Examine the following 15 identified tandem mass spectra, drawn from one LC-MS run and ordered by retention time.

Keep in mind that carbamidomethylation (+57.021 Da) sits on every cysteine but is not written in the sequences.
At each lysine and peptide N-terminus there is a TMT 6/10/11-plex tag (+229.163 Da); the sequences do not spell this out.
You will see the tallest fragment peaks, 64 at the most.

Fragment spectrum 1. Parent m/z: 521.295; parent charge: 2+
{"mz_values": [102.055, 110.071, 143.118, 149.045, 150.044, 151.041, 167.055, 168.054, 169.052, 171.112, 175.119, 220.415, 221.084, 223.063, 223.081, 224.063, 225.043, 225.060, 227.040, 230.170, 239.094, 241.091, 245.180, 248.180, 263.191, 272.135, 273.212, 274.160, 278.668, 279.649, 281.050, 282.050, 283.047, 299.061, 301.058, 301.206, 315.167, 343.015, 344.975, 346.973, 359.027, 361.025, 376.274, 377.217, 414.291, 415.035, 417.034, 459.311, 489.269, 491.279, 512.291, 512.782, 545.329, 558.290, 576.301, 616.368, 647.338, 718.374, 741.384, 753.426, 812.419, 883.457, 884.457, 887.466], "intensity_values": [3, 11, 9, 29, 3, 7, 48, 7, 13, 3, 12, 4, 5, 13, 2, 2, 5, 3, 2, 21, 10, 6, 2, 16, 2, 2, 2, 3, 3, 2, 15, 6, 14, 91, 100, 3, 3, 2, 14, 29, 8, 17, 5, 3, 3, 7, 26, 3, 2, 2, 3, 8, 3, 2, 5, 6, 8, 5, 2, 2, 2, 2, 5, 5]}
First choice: AIMAHNR
ID confidence: 90%
Molecular formula: C41[13C]4H77N14[15N]O11S
Matched intensity: 12%
Backbone bonds with an ion: 6 of 6
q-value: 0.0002
Order taken from the database: none
Fragment ions:
230.170 cleaved tag
175.119 y1
110.071 imm H
512.782 precursor-NH3++
616.368 b4
301.206 b1
414.291 b2
377.217 b5++
545.329 b3
512.291 precursor-H2O++
741.384 y6
753.426 b5
273.212 a1
272.135 y2-NH3

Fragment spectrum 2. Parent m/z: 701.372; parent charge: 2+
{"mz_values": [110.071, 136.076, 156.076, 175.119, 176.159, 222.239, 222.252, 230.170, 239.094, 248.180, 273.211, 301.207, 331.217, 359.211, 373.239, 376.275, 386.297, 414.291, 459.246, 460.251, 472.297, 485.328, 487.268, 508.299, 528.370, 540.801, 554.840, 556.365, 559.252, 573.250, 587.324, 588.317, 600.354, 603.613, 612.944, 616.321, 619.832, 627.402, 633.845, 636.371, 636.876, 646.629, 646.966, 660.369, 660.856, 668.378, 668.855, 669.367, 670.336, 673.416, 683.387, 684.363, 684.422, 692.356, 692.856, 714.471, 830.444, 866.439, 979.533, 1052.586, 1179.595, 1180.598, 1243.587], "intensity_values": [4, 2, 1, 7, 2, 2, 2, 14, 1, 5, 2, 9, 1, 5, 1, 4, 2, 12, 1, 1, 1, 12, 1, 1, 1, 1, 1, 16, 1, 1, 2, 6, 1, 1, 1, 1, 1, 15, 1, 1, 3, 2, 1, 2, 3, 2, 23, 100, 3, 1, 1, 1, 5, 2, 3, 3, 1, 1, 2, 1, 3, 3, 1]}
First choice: ELGATEIHM[Oxidation]R
ID confidence: 90%
Molecular formula: C56[13C]4H101N16[15N]O19S
Matched intensity: 45%
Backbone bonds with an ion: 6 of 9
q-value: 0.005
Order taken from the database: G3-A4, T5-E6, I7-H8
Fragment ions:
669.367 precursor-CH4SO++
230.170 cleaved tag
175.119 y1
359.211 b1
110.071 imm H
692.856 precursor-NH3++
979.533 y9-CH4SO
472.297 b2
331.217 a1
508.299 y4-CH4SO
683.387 b5-H2O
830.444 b6
540.801 b8++
600.354 b4

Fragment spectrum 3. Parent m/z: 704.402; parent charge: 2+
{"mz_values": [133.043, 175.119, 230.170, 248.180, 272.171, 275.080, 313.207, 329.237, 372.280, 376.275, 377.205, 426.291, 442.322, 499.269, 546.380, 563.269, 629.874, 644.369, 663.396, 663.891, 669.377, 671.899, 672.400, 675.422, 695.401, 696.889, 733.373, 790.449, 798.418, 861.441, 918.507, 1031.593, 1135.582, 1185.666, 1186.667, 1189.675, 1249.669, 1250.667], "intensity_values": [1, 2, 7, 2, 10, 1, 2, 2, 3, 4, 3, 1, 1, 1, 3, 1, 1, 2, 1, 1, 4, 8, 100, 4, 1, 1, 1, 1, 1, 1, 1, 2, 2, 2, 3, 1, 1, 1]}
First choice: M[Oxidation]IQDEGLK
ID confidence: 90%
Molecular formula: C55[13C]8H108N12[15N]2O19S
Matched intensity: 71%
Backbone bonds with an ion: 6 of 7
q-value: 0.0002
Order taken from the database: G6-L7
Fragment ions:
672.400 precursor-CH4SO++
230.170 cleaved tag
376.275 y1
675.422 y4
669.377 b4-CH4SO
546.380 y3
377.205 b1
1031.593 y7
733.373 b4
918.507 y6
790.449 y5
798.418 b5-CH4SO
426.291 b2-CH4SO

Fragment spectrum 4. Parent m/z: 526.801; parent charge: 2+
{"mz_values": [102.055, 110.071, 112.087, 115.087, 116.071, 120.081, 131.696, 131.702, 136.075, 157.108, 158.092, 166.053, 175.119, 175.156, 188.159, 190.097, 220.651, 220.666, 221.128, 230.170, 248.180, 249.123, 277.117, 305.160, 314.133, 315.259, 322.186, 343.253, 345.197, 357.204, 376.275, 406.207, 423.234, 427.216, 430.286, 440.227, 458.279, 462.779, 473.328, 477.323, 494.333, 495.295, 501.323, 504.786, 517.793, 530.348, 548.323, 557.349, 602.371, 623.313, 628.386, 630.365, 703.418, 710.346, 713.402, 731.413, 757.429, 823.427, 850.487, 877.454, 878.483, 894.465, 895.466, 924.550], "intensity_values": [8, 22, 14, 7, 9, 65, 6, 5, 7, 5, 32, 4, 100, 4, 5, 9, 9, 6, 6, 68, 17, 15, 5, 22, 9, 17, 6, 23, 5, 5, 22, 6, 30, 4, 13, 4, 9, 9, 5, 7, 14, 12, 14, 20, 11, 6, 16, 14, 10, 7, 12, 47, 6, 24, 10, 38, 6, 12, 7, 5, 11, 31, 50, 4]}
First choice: LSAETFR
ID confidence: 99%
Molecular formula: C44[13C]4H78N11[15N]O14
Matched intensity: 61%
Backbone bonds with an ion: 6 of 6
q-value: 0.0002
Order taken from the database: none
Fragment ions:
175.119 y1
230.170 cleaved tag
120.081 imm F
630.365 b4
731.413 b5
158.092 y1-NH3
423.234 y3
710.346 y6
343.253 b1
305.160 y2-NH3
315.259 a1
249.123 internal-TF
501.323 b3
112.087 imm R-NH3
430.286 b2
517.793 precursor-H2O++
878.483 b6
713.402 b5-H2O
602.371 a4
102.055 imm E
850.487 a6
623.313 y5
703.418 a5
221.128 internal-TF-CO
406.207 y3-NH3
322.186 y2
473.328 a3
157.108 y1-H2O

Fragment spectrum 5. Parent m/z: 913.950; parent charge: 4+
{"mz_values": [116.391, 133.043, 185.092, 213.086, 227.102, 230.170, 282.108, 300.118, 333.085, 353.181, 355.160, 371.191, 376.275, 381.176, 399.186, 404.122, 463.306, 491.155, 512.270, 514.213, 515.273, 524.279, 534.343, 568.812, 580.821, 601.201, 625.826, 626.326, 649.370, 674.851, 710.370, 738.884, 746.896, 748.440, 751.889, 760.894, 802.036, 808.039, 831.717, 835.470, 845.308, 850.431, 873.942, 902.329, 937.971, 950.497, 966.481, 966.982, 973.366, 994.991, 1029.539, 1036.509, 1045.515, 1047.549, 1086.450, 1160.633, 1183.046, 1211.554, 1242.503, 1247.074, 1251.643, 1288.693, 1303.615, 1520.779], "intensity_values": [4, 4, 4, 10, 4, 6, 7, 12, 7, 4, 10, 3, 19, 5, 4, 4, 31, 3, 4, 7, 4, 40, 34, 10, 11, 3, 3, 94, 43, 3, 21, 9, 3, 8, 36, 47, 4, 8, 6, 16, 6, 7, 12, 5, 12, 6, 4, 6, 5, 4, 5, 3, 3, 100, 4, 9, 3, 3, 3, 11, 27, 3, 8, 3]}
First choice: ARPTHCALDPATPEQGGTCDGALPDSVDASK
ID confidence: 99%
Molecular formula: C146[13C]8H248N42[15N]2O54S2
Matched intensity: 91%
Backbone bonds with an ion: 22 of 30
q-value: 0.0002
Order taken from the database: A1-A7, P13-E14, C19-D20
Fragment ions:
1047.549 y8
626.326 b9++
760.894 b12++
649.370 y4
524.279 y8++
751.889 b12-H2O++
534.343 y3
463.306 y2
1251.643 b9
710.370 b11++
376.275 y1
835.470 y6
873.942 b14++
300.118 internal-PDS
937.971 b15++
580.821 y9++
1247.074 b22++
568.812 b8++
355.160 internal-PEQ
213.086 internal-DP
1160.633 y9
808.039 b21+++
748.440 y5
1303.615 b23++
282.108 internal-PDS-H2O
514.213 internal-PDSVD
333.085 internal-CDG
950.497 y7
831.717 b22+++
230.170 cleaved tag
966.982 b16++ isotope
1029.539 y8-H2O
994.991 b17++
515.273 y8-H2O++
227.102 internal-PE
512.270 b7++
966.481 b16++
185.092 internal-DP-CO
399.186 internal-ATPE
404.122 internal-CDGA
133.043 imm C(cam)
1211.554 b21++
1036.509 b18-H2O++
674.851 b10++
1183.046 b20++
1045.515 b18++
1288.693 y11
1520.779 b12

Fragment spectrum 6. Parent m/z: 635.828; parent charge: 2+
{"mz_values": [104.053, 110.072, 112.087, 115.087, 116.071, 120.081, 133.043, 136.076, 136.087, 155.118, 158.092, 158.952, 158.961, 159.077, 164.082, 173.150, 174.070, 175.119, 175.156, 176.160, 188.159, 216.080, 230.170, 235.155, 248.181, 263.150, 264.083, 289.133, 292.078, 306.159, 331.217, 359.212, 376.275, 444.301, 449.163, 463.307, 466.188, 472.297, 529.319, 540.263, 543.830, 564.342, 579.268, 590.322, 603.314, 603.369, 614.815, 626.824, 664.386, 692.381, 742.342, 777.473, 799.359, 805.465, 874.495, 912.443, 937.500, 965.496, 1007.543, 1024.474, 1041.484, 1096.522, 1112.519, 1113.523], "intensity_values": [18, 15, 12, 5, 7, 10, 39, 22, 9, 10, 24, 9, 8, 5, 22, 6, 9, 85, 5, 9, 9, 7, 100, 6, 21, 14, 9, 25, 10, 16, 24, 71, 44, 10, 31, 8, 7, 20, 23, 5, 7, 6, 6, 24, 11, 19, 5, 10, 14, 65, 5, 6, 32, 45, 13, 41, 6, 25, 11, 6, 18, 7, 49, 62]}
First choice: EIGYICMR
ID confidence: 99%
Molecular formula: C52[13C]4H92N13[15N]O15S2
Matched intensity: 62%
Backbone bonds with an ion: 7 of 7
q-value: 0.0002
Order taken from the database: none
Fragment ions:
230.170 cleaved tag
175.119 y1
359.212 b1
692.381 b4
805.465 b5
912.443 y7
133.043 imm C(cam)
799.359 y6
449.163 y3-NH3
965.496 b6
289.133 y2-NH3
331.217 a1
158.092 y1-NH3
529.319 b3
136.076 imm Y
472.297 b2
104.053 imm M
306.159 y2
664.386 a4
112.087 imm R-NH3
626.824 precursor-H2O++
292.078 internal-CM
444.301 a2
264.083 internal-CM-CO
466.188 y3
777.473 a5
937.500 a6
579.268 y4
742.342 y5

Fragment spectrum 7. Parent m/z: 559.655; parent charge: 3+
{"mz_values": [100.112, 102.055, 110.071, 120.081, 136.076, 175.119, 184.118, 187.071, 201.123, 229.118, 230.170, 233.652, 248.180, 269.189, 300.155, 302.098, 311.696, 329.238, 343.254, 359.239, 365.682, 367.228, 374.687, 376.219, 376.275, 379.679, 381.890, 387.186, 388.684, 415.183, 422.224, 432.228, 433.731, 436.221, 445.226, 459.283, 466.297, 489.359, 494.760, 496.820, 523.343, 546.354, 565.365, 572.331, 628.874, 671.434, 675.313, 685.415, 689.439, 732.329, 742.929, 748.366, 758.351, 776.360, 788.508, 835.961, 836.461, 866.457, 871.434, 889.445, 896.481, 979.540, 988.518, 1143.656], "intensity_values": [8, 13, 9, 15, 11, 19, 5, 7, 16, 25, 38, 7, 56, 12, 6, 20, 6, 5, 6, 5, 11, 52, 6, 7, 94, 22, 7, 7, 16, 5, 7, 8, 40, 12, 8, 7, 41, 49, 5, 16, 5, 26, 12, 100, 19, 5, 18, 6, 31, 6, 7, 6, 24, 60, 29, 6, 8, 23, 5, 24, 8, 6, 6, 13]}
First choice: SDENTIVEALK
ID confidence: 99%
Molecular formula: C67[13C]8H127N15[15N]2O25
Matched intensity: 36%
Backbone bonds with an ion: 7 of 10
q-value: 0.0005
Order taken from the database: S1-D2, E3-N4, E8-A9
Fragment ions:
376.275 y1
776.360 b5
489.359 y2
230.170 cleaved tag
689.439 y4
788.508 y5
889.445 b6
758.351 b5-H2O
675.313 b4
102.055 imm E
432.228 b2
748.366 a5
300.155 internal-VEA
988.518 b7
671.434 y4-H2O
871.434 b6-H2O

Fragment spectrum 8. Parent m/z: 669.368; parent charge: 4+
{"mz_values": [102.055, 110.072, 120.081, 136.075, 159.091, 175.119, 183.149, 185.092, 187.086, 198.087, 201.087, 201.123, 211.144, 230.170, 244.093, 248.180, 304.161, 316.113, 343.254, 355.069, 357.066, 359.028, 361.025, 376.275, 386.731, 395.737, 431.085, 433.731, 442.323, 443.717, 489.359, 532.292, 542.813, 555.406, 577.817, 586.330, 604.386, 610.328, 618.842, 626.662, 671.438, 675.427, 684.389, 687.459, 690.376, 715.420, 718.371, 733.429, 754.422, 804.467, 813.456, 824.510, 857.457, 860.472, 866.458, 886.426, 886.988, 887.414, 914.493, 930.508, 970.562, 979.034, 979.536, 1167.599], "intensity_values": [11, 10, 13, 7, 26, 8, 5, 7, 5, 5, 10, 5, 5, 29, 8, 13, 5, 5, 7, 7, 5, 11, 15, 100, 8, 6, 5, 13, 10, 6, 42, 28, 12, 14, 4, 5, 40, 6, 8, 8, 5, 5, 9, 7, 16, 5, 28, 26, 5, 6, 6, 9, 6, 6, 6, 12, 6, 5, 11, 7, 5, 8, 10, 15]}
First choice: SGTGWPSFTKPLAPENIEER
ID confidence: 90%
Molecular formula: C115[13C]8H190N28[15N]2O36
Matched intensity: 32%
Backbone bonds with an ion: 9 of 19
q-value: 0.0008
Order taken from the database: S1-G4, T9-K10, P11-A13, P14-E18
Fragment ions:
230.170 cleaved tag
532.292 b4
718.371 b5
159.091 imm W
690.376 a5
1167.599 y10
120.081 imm F
886.426 y7
102.055 imm E
979.536 y15++ isotope
175.119 y1
979.034 y15++
930.508 y14++
443.717 y7++
813.456 y12++
886.988 y13++
754.422 b10++
304.161 y2

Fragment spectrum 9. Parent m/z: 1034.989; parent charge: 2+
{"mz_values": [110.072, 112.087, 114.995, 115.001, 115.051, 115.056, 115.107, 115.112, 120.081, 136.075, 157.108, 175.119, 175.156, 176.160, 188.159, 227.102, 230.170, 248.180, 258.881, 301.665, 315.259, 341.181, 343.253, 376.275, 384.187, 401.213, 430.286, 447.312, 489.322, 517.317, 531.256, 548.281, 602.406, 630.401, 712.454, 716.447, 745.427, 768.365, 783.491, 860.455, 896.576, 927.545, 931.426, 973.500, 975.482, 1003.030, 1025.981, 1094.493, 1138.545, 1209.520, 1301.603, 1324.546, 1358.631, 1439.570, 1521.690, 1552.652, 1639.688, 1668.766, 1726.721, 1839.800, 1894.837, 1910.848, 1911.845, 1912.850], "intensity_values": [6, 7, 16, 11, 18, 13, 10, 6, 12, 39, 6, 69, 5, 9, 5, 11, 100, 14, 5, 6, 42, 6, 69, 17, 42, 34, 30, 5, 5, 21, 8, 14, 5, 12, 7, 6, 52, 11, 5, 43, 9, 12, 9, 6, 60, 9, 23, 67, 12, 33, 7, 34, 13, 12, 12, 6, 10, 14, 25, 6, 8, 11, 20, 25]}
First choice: LSSLDDDYYGYFPER
ID confidence: 99%
Molecular formula: C92[13C]4H134N19[15N]O31
Matched intensity: 78%
Backbone bonds with an ion: 13 of 14
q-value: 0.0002
Order taken from the database: P13-E14
Fragment ions:
230.170 cleaved tag
175.119 y1
343.253 b1
1094.493 y8
975.482 b7
745.427 b5
860.455 b6
384.187 y3-NH3
315.259 a1
136.075 imm Y
1324.546 y10
401.213 y3
1209.520 y9
430.286 b2
1726.721 y14
1025.981 precursor-H2O++
517.317 b3
548.281 y4
1668.766 b12
1358.631 b10
120.081 imm F
1521.690 b11
630.401 b4
1138.545 b8
1439.570 y11
768.365 y6
227.102 internal-PE
1639.688 y13
931.426 y7
531.256 y4-NH3
1301.603 b9
112.087 imm R-NH3
157.108 y1-H2O
1552.652 y12
489.322 a3
602.406 a4

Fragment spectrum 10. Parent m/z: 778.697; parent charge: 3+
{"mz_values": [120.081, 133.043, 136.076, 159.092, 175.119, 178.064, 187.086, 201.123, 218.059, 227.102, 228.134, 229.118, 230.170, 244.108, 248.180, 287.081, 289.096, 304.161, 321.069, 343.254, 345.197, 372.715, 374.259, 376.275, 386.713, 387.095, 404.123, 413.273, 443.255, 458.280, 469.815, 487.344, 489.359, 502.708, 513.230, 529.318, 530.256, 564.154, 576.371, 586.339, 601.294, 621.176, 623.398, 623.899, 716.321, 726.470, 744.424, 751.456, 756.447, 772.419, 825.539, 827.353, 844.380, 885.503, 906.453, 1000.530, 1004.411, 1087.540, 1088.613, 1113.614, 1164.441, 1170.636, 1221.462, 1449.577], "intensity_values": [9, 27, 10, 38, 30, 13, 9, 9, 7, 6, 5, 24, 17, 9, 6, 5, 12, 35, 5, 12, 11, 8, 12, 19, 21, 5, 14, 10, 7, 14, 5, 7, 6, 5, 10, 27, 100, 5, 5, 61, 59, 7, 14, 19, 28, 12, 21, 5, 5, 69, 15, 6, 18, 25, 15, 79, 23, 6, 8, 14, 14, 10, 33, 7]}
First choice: DLAGWIDLGCCQDAPEER
ID confidence: 99%
Molecular formula: C95[13C]4H153N26[15N]O34S2
Matched intensity: 76%
Backbone bonds with an ion: 16 of 17
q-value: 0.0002
Order taken from the database: P15-E16
Fragment ions:
530.256 y4
1000.530 b7
772.419 b5
586.339 b4
601.294 y5
159.092 imm W
304.161 y2
1221.462 y10
175.119 y1
716.321 y6
529.318 b3
133.043 imm C(cam)
885.503 b6
229.118 internal-ID
1004.411 y8
744.424 a5
844.380 y7
230.170 cleaved tag
458.280 b2
1113.614 b8
1164.441 y9
404.123 internal-CQD
289.096 internal-CQ
345.197 b1
1170.636 b9
513.230 y4-NH3
201.123 internal-ID-CO
244.108 internal-GW
1449.577 y12
218.059 internal-GC
827.353 y7-NH3
227.102 internal-PE
321.069 internal-CC
502.708 y8++
564.154 internal-CCQD

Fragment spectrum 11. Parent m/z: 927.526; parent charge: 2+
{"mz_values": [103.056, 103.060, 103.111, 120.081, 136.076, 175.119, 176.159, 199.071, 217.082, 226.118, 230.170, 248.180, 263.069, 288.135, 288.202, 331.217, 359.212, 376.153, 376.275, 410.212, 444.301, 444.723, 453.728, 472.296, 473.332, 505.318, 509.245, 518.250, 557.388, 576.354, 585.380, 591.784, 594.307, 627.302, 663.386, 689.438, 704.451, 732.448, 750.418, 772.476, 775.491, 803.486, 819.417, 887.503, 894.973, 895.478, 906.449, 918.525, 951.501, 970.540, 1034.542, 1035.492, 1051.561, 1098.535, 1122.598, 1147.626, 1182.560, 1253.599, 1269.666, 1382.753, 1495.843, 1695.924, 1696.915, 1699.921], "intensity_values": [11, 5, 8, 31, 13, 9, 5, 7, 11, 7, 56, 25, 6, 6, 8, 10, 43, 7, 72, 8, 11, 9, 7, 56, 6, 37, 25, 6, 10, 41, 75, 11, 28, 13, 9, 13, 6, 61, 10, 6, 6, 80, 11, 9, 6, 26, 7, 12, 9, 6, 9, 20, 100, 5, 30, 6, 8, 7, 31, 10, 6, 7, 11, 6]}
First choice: ELIFAPGFSSAEK
ID confidence: 99%
Molecular formula: C81[13C]8H138N16[15N]2O24
Matched intensity: 67%
Backbone bonds with an ion: 10 of 12
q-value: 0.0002
Order taken from the database: P6-F8
Fragment ions:
1051.561 y8
803.486 b5
585.380 b3
376.275 y1
732.448 b4
230.170 cleaved tag
472.296 b2
359.212 b1
576.354 y3
505.318 y2
1269.666 y10
120.081 imm F
1122.598 y9
918.525 precursor-H2O++
444.301 a2
557.388 a3
750.418 y5
1382.753 y11
331.217 a1
663.386 y4
1034.542 y8-NH3
226.118 internal-APG
704.451 a4
775.491 a5
1495.843 y12
Probably co-isolated: GYGSPQSEFASEVLM[Oxidation]DM[Oxidation]LAEK (3+, m/z 927.13): b4 594.307, y4 689.438, b6 819.417, b7 906.449, y6 951.501, b8 1035.492, y7 1098.535, b9 1182.560, b10 1253.599

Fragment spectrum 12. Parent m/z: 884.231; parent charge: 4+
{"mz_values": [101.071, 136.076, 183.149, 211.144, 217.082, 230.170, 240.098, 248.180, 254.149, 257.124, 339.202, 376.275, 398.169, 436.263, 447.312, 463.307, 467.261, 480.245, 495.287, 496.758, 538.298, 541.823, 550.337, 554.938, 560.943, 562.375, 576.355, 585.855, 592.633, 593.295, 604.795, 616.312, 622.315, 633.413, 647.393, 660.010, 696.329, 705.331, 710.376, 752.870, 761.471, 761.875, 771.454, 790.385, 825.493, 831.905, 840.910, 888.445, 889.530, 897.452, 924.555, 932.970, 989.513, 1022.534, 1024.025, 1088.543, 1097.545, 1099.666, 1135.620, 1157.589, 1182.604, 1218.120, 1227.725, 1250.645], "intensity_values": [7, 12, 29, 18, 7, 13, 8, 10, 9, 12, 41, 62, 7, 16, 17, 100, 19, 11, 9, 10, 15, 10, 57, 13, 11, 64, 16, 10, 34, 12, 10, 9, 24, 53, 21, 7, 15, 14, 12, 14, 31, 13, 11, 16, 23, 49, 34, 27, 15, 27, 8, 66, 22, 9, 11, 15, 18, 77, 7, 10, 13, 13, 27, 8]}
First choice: QHSQGPGASEGGSLGTIALSELGAPIQQAVSK
ID confidence: 98%
Molecular formula: C146[13C]8H255N41[15N]2O51
Matched intensity: 79%
Backbone bonds with an ion: 21 of 31
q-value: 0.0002
Order taken from the database: Q1-H2, S3-Q4, G5-A8, S9-E10, G11-S13, S20-E21, P25-I26
Fragment ions:
463.307 y2
1099.666 y8
932.970 b18++
562.375 y3
376.275 y1
550.337 y8++
633.413 y4
831.905 b16-H2O++
339.202 internal-PIQ
840.910 b16++
761.471 y5
183.149 internal-PI-CO
888.445 b17-H2O++
1227.725 y10
897.452 b17++
989.513 b19++
467.261 internal-PIQQ
1097.545 b21++
211.144 internal-PI
436.263 y6-H2O++
790.385 b15++
696.329 b13-H2O++
538.298 internal-PIQQA
889.530 y6
1088.543 b21-H2O++
705.331 b13++
752.870 b14-H2O++
1182.604 b23++
230.170 cleaved tag
1218.120 b24++
761.875 b14++
257.124 internal-QQ
710.376 b4
1024.025 b20-H2O++
585.855 y9++
496.758 b8++
541.823 y8-NH3++
604.795 b10++
495.287 b2
101.071 imm Q
217.082 internal-SE

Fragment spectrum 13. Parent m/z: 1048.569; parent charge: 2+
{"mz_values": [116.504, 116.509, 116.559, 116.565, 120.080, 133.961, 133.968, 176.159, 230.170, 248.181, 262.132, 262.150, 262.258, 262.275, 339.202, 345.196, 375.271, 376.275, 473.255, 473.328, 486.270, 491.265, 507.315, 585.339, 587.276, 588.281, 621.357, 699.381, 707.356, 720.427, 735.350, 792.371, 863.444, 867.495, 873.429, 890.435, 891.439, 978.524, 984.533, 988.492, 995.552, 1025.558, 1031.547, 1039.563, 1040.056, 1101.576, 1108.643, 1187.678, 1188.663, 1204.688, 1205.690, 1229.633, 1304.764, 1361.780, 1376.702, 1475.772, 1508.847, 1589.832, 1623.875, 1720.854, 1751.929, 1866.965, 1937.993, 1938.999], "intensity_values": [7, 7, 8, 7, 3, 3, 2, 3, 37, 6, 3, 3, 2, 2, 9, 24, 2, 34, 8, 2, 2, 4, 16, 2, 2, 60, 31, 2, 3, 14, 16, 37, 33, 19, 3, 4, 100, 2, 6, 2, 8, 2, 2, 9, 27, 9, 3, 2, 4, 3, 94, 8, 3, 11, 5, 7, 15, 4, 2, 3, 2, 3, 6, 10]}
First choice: DQDFGVPLQFVNMK
ID confidence: 99%
Molecular formula: C90[13C]8H152N20[15N]2O26S
Matched intensity: 86%
Backbone bonds with an ion: 13 of 13
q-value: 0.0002
Order taken from the database: none
Fragment ions:
891.439 b6
1205.690 y8
588.281 b3
792.371 b5
230.170 cleaved tag
376.275 y1
863.444 a6
621.357 y3
1040.056 precursor-NH3++
345.196 b1
867.495 y5
735.350 b4
507.315 y2
1508.847 y11
720.427 y4
1361.780 y10
1039.563 precursor-H2O++
339.202 internal-PLQ
1101.576 b8
995.552 y6
473.255 b2
1229.633 b9
1475.772 b11
1376.702 b10
1188.663 y8-NH3
1304.764 y9
1720.854 b13
707.356 a4
120.080 imm F
1108.643 y7
873.429 b6-H2O
699.381 internal-PLQFVN
1623.875 y12
585.339 internal-PLQFV
486.270 internal-PLQF
1751.929 y13
988.492 b7
978.524 y6-NH3

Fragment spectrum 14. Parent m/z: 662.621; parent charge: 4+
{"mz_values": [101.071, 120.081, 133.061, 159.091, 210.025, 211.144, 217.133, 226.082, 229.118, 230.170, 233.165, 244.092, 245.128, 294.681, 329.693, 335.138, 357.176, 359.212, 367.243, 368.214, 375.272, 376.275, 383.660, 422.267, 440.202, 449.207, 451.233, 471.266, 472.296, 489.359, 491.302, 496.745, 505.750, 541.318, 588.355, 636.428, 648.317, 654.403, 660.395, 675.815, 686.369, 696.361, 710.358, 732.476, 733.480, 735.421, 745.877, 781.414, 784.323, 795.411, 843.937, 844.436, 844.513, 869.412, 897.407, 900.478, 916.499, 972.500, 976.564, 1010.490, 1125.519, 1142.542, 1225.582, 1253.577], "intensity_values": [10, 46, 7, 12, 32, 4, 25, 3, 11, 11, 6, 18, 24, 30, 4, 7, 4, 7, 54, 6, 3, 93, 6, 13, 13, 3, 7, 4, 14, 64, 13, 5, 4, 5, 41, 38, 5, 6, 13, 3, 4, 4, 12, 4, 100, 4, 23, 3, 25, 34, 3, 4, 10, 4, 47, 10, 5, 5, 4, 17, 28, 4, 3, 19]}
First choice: YIIFEDQSGHAVPIIFPDK
ID confidence: 99%
Molecular formula: C120[13C]8H193N25[15N]2O33
Matched intensity: 34%
Backbone bonds with an ion: 9 of 18
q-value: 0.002
Order taken from the database: Y1-H10
Fragment ions:
376.275 y1
120.081 imm F
588.355 y3
795.411 b12++
294.681 y3++
745.877 b11++
472.296 y6-H2O++
491.302 y2
710.358 b10++
230.170 cleaved tag
900.478 b14++
101.071 imm Q
359.212 y4-H2O++
368.214 y4++
844.436 b13++ isotope
735.421 y4
843.937 b13++

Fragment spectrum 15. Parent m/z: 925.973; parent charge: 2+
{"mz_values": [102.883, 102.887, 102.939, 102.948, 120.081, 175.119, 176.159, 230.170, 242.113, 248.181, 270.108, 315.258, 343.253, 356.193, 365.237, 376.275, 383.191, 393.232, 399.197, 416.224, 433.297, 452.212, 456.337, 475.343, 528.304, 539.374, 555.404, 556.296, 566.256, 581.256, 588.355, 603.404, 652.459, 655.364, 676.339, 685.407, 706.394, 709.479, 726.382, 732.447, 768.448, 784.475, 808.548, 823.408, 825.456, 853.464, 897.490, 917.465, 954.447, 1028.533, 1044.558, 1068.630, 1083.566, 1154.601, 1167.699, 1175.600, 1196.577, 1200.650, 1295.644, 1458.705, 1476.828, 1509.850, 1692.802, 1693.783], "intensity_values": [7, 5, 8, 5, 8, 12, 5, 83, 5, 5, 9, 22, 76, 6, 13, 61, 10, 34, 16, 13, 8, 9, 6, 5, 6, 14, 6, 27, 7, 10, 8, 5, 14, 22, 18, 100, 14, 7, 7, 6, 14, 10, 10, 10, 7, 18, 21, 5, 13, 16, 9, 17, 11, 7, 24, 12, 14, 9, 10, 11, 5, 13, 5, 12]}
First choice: YYVLEMFPYPSGR
ID confidence: 99%
Molecular formula: C86[13C]4H128N17[15N]O22S
Matched intensity: 38%
Backbone bonds with an ion: 9 of 12
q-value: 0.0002
Order taken from the database: P8-Y9, P10-G12
Fragment ions:
230.170 cleaved tag
393.232 b1
556.296 b2
655.364 b3
897.490 b5
676.339 y6
399.197 y4-NH3
1028.533 b6
1196.577 y10
768.448 b4
365.237 a1
416.224 y4
954.447 y8
175.119 y1
1175.600 b7
1458.705 y12
823.408 y7
1295.644 y11
120.081 imm F
528.304 a2
242.113 internal-PSG
Probably co-isolated: LPVIGVMEVPPDK (2+, m/z 926.56): y1 376.275, b3 539.374, y3 588.355, b4 652.459, y4 685.407, b5 709.479, y5 784.475, b6 808.548, y7 1044.558, b8 1068.630, b9 1167.699, y9 1200.650, b12 1476.828, y12 1509.850

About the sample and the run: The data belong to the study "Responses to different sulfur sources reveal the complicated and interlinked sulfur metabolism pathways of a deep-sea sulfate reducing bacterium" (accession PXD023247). Sample source (organism): Oceanidesulfovibrio marinus. Peptides were generated by digestion with trypsin. Mass spectrometer: Q Exactive Plus. Fragmentation method: HCD.